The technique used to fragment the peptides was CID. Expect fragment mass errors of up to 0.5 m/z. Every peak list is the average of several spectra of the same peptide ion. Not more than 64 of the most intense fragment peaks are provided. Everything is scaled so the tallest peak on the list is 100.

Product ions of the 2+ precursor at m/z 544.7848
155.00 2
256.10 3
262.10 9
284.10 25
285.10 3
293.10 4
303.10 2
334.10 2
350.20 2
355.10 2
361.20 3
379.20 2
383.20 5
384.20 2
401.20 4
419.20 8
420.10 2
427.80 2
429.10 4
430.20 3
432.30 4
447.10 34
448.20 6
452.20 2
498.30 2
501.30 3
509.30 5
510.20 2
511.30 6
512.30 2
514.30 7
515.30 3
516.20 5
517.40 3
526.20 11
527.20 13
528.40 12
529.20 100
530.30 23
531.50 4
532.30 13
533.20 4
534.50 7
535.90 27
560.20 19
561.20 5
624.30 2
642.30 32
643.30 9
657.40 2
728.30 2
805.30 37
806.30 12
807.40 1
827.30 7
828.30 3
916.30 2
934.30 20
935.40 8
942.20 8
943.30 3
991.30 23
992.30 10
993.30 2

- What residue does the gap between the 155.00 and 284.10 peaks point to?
  Difference 129.10, in line with glutamate (E) (residue mass 129.04).

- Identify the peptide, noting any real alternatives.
  PGEYIPAVDK (0.99)

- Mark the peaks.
  y5+: 529.20
y7+: 805.30
b4+: 447.10
y6+: 642.30
precursor-H2O++: 535.90
b3+: 284.10
y9+: 991.30
y5+ iso1: 530.30
y8+: 934.30
b5+: 560.20
y7+ iso1: 806.30
y9+ iso1: 992.30
y2+: 262.10
y6+ iso1: 643.30
a4+: 419.20
b9+: 942.20
y8+ iso1: 935.40
b8+: 827.30
b4+ iso1: 448.20
y5-H2O+: 511.30
b5+ iso1: 561.20
b4-H2O+: 429.10
y4+: 432.30
y3+: 361.20
b9+ iso1: 943.30
b8+ iso1: 828.30
b7+: 728.30
b2+: 155.00
y6-H2O+: 624.30

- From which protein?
  Elongation factor G (fusA, P0A6M8), residues 546 to 555.

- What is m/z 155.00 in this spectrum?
  m/z: 155.00 | Ion: b2+ | Description: the first 2 residues (PG), charge 1+

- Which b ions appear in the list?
  b2, b3, b4, b5, b7, b8 and b9.

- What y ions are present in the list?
  y2, y3, y4, y5, y6, y7, y8 and y9.